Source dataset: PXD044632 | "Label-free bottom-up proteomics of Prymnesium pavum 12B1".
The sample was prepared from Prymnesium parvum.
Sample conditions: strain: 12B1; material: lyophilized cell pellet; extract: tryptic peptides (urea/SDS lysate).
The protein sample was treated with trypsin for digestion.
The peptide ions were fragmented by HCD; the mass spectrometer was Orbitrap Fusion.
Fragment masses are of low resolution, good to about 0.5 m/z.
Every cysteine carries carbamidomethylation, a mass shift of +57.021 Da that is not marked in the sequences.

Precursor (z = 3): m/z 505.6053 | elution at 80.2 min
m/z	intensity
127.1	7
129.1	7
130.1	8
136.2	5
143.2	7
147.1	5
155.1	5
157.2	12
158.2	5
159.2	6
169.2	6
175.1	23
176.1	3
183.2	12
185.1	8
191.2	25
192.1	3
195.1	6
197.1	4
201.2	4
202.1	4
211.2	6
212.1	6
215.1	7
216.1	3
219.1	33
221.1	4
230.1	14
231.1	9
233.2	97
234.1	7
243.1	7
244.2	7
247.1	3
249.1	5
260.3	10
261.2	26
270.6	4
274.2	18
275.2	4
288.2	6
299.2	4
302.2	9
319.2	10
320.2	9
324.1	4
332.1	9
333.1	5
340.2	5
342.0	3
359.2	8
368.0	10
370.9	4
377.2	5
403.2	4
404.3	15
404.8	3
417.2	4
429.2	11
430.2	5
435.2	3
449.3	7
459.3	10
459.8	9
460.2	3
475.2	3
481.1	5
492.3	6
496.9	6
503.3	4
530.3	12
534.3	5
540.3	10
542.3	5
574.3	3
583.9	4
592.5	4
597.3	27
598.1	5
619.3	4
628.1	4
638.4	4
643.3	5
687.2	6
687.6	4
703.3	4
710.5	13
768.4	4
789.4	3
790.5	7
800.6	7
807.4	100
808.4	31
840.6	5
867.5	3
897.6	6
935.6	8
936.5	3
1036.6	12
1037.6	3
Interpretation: FLAFTQPLGHEVR
ID confidence: 99%
Chemical formula: C71H107N19O18
Monoisotopic mass: 1513.8041 Da
Bonds covered: 10 of 12
Organism: Prymnesium parvum
Observed mass: 1513.794 Da
Order not fixed by the main ion series: F1-L2, H10-E11
Matched peaks: y_1-H2O = 157.2; y_1 = 175.1; a_2 = 233.2; b_2 = 261.2; y_2 = 274.2; b_3 = 332.1; y_7 2+ = 404.3; y_4 = 540.3; y_5 = 597.3; y_6 = 710.5; y_7 = 807.4; y_7 M+1 = 808.4; y_8 = 935.6; y_8 M+1 = 936.5; y_9 = 1036.6; y_9 M+1 = 1037.6